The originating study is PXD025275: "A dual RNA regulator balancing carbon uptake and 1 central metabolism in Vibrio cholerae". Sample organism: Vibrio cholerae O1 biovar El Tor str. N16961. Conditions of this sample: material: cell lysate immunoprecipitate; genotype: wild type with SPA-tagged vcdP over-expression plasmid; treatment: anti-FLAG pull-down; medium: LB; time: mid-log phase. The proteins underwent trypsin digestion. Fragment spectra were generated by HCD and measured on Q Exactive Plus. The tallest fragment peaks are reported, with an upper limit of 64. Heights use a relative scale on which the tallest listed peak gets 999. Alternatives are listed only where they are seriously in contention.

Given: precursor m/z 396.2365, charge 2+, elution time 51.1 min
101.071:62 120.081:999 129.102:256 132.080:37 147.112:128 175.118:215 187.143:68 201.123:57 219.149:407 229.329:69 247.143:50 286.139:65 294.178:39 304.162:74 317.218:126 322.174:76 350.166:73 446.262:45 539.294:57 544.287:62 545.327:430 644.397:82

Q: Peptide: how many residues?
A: 7 residues.

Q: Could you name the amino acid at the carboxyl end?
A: Lysine, i.e. K.

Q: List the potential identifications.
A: FVVEGLK (almost certain, 99%)

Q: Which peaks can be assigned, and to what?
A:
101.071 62 ?
120.081 999 immonium F
129.102 256 y1-H2O
132.080 37 ?
147.112 128 y1
175.118 215 ?
187.143 68 ?
201.123 57 ?
219.149 407 a2
229.329 69 ?
247.143 50 b2
286.139 65 internal-VEG
294.178 39 ?
304.162 74 ?
317.218 126 y3
322.174 76 ?
350.166 73 ?
446.262 45 y4
539.294 57 ?
544.287 62 ?
545.327 430 y5
644.397 82 y6